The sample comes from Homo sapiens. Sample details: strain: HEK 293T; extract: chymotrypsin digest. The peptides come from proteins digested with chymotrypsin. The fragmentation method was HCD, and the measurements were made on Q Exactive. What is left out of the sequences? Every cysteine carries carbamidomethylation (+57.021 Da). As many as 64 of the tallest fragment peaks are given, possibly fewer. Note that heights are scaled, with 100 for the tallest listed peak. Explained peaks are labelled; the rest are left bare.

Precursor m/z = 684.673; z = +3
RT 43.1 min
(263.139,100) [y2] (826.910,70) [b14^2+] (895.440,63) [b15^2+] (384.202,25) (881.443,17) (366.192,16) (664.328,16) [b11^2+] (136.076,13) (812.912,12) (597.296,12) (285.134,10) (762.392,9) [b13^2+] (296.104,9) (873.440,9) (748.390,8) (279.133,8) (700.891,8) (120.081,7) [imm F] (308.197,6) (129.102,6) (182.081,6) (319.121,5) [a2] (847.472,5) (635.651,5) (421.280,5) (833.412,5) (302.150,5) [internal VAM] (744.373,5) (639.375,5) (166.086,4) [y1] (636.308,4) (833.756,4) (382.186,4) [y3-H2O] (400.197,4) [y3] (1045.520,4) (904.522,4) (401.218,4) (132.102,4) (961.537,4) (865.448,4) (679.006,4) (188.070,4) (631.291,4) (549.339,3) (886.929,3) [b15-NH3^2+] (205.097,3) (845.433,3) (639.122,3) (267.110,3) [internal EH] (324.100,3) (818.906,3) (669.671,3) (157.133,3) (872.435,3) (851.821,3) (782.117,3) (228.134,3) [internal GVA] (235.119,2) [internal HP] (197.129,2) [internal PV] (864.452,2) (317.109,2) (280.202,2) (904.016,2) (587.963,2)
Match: CWPRVRGVAMNPVEHPF (highly likely)
Modifications: only the fixed ones
Formula: C92H138N28O22S2
Intensity explained: 52%
Cleavages seen: 5 of 16
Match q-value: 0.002
Source protein: Large ribosomal subunit protein uL2 (RPL8, P62917)
Location: 195-211
Neutral mass: 2050.997 Da
Peptide ends: one end was not made by the enzyme